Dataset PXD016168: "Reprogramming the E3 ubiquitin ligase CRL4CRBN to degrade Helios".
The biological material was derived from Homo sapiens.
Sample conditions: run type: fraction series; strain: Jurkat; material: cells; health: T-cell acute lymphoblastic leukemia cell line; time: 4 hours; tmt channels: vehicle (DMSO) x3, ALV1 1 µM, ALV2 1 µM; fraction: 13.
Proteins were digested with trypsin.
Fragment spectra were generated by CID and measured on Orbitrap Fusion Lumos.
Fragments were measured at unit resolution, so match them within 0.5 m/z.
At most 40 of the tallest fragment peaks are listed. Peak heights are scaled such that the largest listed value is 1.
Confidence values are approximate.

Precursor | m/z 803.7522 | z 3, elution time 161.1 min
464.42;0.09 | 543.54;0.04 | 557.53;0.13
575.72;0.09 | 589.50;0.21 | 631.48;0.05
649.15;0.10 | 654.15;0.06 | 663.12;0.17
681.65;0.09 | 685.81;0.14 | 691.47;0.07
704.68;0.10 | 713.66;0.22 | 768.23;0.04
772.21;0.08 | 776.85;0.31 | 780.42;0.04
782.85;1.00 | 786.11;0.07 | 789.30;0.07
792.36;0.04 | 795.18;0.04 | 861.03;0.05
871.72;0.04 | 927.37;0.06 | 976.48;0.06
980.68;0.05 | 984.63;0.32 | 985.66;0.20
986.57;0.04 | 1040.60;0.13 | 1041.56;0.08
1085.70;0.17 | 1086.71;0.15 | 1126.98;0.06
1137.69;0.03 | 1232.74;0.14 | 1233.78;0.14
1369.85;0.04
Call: [TMT6plex]-ESGYNM[Oxidation]IHFTPLQTLGLSR
Certainty: 0.90
Close rivals: n/a
Chemical formula: C104[13C]4H170N27[15N]O32S | Mass error: -0.6 ppm | Bonds covered: 6 of 18 | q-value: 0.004 | From protein: Glycogen debranching enzyme (AGL, P35573) | Residues: 152-170 | Observed mass: 2408.235 Da | Order not fixed by the main ion series: E1-N5, P11-R19
Assigned peaks:
| m/z | ion |
|---|---|
| 984.63 | y9 |
| 1085.70 | y10 +T |
| 543.54 | y10(2+) |
| 1232.74 | y11 +F |
| 1369.85 | y12 +H |
| 685.81 | y12(2+) |
| 780.42 | b5 |
| 927.37 | b6 +M[Oxidation] |
| 464.42 | b6(2+) |
| 1040.60 | b7 +I |
| 589.50 | b8(2+) +H |
| 663.12 | b9(2+) +F |
| 713.66 | b10(2+) +T |
| 980.68 | b15-H2O(2+) |
| 704.68 | b10-H2O(2+) or b10-NH3(2+) |
| 985.66 | y9 isotope |
| 1041.56 | b7 isotope |